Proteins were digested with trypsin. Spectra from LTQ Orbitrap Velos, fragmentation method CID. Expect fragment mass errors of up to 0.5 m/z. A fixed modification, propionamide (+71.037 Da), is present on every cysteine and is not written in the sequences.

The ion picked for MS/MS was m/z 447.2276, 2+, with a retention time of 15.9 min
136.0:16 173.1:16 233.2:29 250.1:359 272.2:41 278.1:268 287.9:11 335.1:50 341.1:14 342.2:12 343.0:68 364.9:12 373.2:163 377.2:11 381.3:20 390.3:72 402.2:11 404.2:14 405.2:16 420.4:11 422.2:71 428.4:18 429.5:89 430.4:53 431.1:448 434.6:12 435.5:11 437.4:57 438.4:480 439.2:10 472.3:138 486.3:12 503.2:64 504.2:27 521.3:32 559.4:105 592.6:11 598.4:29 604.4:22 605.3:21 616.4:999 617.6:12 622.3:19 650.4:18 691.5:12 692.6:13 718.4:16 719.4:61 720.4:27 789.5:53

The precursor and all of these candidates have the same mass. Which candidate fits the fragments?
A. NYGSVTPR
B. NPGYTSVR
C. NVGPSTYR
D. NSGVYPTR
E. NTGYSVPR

NYGSVTPR, labeled A. b and y ion matches: 12 for A, 3 for B, 4 for C, 5 for D and 4 for E.

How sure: near certain, 99%
Fragment assignments: {"250.1": "a2", "272.2": "y2", "278.1": "b2", "335.1": "b3", "373.2": "y3", "381.3": "y7-H2O^2", "390.3": "y7^2", "422.2": "b4", "438.4": "precursor-H2O^2", "472.3": "y4", "503.2": "b5-H2O", "521.3": "b5", "559.4": "y5", "598.4": "y6-H2O", "604.4": "b6-H2O", "616.4": "y6", "617.6": "y6 iso1", "719.4": "b7", "720.4": "b7 iso1"}